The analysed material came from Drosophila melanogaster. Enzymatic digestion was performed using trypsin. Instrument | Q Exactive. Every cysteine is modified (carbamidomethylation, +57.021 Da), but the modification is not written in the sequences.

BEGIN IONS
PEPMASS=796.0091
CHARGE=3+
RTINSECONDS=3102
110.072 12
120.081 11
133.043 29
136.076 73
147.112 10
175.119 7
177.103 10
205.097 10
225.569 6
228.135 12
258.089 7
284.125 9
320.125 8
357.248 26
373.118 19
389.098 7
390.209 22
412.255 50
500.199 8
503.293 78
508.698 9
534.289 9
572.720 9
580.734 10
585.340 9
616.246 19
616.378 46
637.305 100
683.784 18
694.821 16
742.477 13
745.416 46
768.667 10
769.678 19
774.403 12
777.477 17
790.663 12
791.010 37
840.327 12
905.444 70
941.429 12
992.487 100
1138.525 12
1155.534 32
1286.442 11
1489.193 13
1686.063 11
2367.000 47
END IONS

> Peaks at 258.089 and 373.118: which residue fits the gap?
The observed gap, 115.029, agrees with the residue mass of aspartate (D), 115.027.

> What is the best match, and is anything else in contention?
CPDM[Oxidation]RPQDSGAYSCEIINTR 0.99

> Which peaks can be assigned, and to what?
a1 (133.043) | imm Y (136.076) | y1 (175.119) | int IN (228.135) | b2 (258.089) | b3 (373.118) | y3 (390.209) | y4 (503.293) | b8++ (508.698) | b10++ (580.734) | b11++ (616.246) | y5 (616.378) | y6 (745.416) | y7 (905.444) | y8 (992.487) | y9-NH3 (1138.525) | y9 (1155.534)

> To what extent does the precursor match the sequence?
theoretical_mz=796.0122; error=-3.9 ppm.

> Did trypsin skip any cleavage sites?
No, none.

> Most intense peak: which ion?
For m/z 992.487, the assignment is y8: the last 8 residues (SCEIINTR), charge 1+.